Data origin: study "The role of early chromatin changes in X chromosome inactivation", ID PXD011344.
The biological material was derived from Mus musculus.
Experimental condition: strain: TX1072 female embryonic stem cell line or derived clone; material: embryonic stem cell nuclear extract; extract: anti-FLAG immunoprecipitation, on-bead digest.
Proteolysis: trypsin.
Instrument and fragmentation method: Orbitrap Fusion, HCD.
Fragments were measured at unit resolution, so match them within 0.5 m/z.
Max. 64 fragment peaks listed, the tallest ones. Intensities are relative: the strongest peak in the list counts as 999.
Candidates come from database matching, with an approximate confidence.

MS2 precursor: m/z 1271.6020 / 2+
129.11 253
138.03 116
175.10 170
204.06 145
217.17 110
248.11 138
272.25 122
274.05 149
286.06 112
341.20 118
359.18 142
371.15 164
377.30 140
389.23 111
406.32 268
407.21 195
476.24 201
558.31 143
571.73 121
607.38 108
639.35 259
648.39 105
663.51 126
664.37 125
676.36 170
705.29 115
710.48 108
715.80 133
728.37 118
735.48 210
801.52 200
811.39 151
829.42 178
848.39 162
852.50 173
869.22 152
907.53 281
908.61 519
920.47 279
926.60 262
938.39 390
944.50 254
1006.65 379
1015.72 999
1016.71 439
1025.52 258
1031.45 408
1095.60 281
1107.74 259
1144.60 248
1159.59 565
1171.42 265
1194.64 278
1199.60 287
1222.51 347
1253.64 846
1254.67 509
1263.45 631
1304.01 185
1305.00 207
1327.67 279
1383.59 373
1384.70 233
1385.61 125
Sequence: SWASLFHDSKPSASSPM[Oxidation]AYVETK [medium] / SWASLFHDSKP[Oxidation]SASSPMAYVETK [very low]
Positional isomers that this scan does not fully resolve.
Protein's organism: Mus musculus
Fragment assignments (best match): 129.11 [y1-H2O], 248.11 [y2], 274.05 [b2], 359.18 [y3-H2O], 377.30 [y3], 476.24 [y4], 639.35 [y5], 710.48 [y6], 801.52 [a7], 811.39 [b7-H2O], 829.42 [b7], 944.50 [b8], 1031.45 [b9], 1159.59 [b10], 1199.60 [y11], 1263.45 [p-NH3^2], 1383.59 [y13], 1384.70 [y13 isotope]